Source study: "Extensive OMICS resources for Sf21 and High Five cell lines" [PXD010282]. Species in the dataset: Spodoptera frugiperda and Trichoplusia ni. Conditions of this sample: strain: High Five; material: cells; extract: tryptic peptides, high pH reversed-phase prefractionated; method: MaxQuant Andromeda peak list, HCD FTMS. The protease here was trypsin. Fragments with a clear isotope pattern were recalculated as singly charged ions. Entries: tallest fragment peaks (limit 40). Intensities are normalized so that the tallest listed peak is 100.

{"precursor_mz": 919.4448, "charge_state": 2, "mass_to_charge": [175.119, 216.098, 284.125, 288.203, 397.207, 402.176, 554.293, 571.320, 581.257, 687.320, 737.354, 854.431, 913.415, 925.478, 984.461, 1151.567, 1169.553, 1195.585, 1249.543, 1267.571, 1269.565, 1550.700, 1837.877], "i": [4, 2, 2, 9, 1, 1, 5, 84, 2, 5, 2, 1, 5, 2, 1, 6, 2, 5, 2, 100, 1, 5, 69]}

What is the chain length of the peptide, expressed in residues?
A total of 16 residues.

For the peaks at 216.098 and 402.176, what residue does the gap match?
The residue mass of tryptophan (W) is 186.079, which matches the gap of 186.078.

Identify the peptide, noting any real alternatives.
SQWERPEAPADPGEIR
Certainty: firm

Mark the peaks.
[(175.119, "y1"), (288.203, "y2"), (571.320, "y5"), (854.431, "y8"), (925.478, "y9"), (1151.567, "y11"), (216.098, "b2"), (402.176, "b3"), (687.320, "b5"), (913.415, "b7"), (984.461, "b8"), (1267.571, "b11"), (1550.700, "b14"), (554.293, "y5-NH3"), (1249.543, "b11-H2O"), (1837.877, "precursor"), (284.125, "int PAD"), (397.207, "int PGEI"), (581.257, "int PEAPAD")]